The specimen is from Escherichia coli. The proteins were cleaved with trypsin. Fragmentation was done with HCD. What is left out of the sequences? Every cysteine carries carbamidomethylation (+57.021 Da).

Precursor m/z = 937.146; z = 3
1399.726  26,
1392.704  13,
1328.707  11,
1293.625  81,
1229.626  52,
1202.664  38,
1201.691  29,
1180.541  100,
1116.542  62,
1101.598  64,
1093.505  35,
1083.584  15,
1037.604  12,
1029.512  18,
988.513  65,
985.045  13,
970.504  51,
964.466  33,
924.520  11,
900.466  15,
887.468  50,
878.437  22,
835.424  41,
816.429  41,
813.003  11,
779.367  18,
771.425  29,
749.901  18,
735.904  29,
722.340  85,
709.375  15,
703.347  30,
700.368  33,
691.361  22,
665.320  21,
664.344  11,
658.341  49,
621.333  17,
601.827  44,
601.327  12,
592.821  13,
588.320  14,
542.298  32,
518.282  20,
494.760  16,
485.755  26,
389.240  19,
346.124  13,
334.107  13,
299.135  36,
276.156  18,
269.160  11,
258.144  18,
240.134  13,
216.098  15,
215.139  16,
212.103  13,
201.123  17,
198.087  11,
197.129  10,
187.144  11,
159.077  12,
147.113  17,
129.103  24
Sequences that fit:
- KAM[Oxidation]LQDIATLTGGTVISEEIGM[Oxidation]ELEK - 0.99
Molecular formula: C119H205N29O44S2 | Bond coverage: 19 of 25 | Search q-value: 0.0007 | Protein match: Chaperonin GroEL (groEL, P0A6F7) | Taxon: Escherichia coli | Neutral mass: 2808.416 Da | Order taken from the database: K1-Q5, G12-T14
Peak annotations:
| m/z | ion |
|---|---|
| 129.103 | y1-H2O |
| 147.113 | y1 |
| 159.077 | int. TG |
| 187.144 | int. TL-CO |
| 197.129 | int. TL-H2O |
| 198.087 | int. TGG-H2O |
| 201.123 | int. TV |
| 215.139 | int. TL |
| 216.098 | int. TGG |
| 258.144 | y2-H2O |
| 276.156 | y2 |
| 334.107 | int. GM[Oxidation]E |
| 346.124 | int. SEE |
| 389.240 | y3 |
| 485.755 | b9-H2O++ |
| 494.760 | b9++ |
| 518.282 | y4 |
| 542.298 | b10-H2O++ |
| 588.320 | b5 |
| 592.821 | b11-H2O++ |
| 601.827 | b11++ |
| 621.333 | b12-H2O++ |
| 658.341 | y6-CH4SO |
| 665.320 | y5 |
| 700.368 | b14-H2O++ |
| 703.347 | b6 |
| 709.375 | b14++ |
| 722.340 | y6 |
| 749.901 | b15-H2O++ |
| 771.425 | y7-CH4SO |
| 816.429 | b7 |
| 835.424 | y7 |
| 887.468 | b8 |
| 900.466 | y8-CH4SO |
| 924.520 | b9-CH4SO |
| 964.466 | y8 |
| 970.504 | b9-H2O |
| 988.513 | b9 |
| 1029.512 | y9-CH4SO |
| 1037.604 | b10-CH4SO |
| 1083.584 | b10-H2O |
| 1093.505 | y9 |
| 1101.598 | b10 |
| 1116.542 | y10-CH4SO |
| 1180.541 | y10 |
| 1229.626 | y11-CH4SO |
| 1293.625 | y11 |
| 1392.704 | y12 |
| 1399.726 | b14-H2O |